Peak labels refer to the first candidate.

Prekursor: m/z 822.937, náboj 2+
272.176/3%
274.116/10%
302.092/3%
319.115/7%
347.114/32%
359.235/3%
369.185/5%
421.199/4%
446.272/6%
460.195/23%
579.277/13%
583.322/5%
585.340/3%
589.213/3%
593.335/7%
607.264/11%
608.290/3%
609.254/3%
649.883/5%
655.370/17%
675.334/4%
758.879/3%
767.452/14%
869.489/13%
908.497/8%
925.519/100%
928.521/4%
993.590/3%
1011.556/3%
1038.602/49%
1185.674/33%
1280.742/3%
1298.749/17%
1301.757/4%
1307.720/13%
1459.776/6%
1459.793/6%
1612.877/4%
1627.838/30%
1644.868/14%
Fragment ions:
ion	m/z
y3 +LAR	359.235
y4 +S	446.272
y5 +H	583.322
y7 +LA	767.452
y9 +GT	925.519
y10 +L	1038.602
y11 +F	1185.674
y11²⁺	593.335
y12 +L	1298.749
y12²⁺	649.883
b2 +WC(cam)	347.114
b3 +L	460.195
b4 +F	607.264
y9-NH3	908.497
y12-H2O	1280.742
a2	319.115
Plausible peptides:
1. WC(cam)LFLGTLAHSLAR	very high, 99%
Elemental formula: C76H117N21O18S
Monoisotopic mass: 1643.8606 Da
Intensity explained: 65%
Bond coverage: 8 of 13
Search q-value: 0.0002
From protein: Alpha-N-acetylglucosaminidase (Naglu, O88325)
Protein's organism: Mus musculus

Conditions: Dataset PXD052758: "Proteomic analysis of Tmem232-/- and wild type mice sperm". Organism of origin: Mus musculus. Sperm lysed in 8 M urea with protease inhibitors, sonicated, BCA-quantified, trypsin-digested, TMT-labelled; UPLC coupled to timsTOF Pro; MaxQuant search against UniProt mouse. For digestion, trypsin was used. Acquisition was done on timsTOF Pro. Fragments with a clear isotope pattern were recalculated as singly charged ions.